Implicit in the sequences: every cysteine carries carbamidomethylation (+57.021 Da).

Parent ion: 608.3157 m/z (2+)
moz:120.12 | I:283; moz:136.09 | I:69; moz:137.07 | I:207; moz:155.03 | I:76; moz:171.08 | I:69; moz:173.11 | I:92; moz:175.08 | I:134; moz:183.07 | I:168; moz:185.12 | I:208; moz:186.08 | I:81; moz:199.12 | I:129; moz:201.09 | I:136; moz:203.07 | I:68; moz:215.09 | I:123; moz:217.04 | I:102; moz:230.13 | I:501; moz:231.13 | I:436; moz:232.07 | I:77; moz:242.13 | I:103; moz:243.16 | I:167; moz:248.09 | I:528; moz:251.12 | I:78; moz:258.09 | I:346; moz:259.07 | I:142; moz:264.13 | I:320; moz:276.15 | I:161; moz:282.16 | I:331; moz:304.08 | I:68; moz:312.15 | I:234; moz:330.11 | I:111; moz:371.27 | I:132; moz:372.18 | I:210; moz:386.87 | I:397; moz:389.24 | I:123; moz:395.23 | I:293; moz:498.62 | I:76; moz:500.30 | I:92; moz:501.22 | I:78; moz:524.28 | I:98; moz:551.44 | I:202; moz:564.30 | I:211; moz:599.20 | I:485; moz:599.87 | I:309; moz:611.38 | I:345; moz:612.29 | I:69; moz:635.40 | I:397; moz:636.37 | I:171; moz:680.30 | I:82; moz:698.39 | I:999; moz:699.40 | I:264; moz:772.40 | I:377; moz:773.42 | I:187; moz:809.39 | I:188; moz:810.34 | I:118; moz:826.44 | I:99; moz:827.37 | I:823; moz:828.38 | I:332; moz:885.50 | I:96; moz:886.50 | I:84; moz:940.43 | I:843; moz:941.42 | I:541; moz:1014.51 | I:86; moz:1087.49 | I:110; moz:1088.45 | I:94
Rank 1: QFLESSELPR(+10) 99%
PTMs: a heavy SILAC label on R10
Monoisotopic mass: 1214.6171 Da
Backbone bonds with an ion: 9 of 9
Taxon: Homo sapiens
Measured neutral mass: 1214.617 Da
Fragment matches: {"immonium F": 120.12, "y1": 185.12, "a2": 248.09, "b2-H2O": 258.09, "y2-H2O": 264.13, "b2": 276.15, "y2": 282.16, "b3-H2O": 371.27, "b3-NH3": 372.18, "b3": 389.24, "y3": 395.23, "b4-H2O": 500.30, "y4": 524.28, "p-H2O++": 599.20, "y5": 611.38, "y5 M+1": 612.29, "y6-H2O": 680.30, "y6": 698.39, "y6 M+1": 699.40, "y7-H2O": 809.39, "y7": 827.37, "y7 M+1": 828.38, "y8": 940.43, "y8 M+1": 941.42, "b9-NH3": 1014.51, "y9": 1087.49, "y9 M+1": 1088.45}

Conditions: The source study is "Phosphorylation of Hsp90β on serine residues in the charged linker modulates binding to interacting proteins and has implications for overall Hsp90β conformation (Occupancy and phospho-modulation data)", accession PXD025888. organism=Homo sapiens. Source instrument: Orbitrap Fusion. MS2 resolution: low (0.5 m/z tolerance).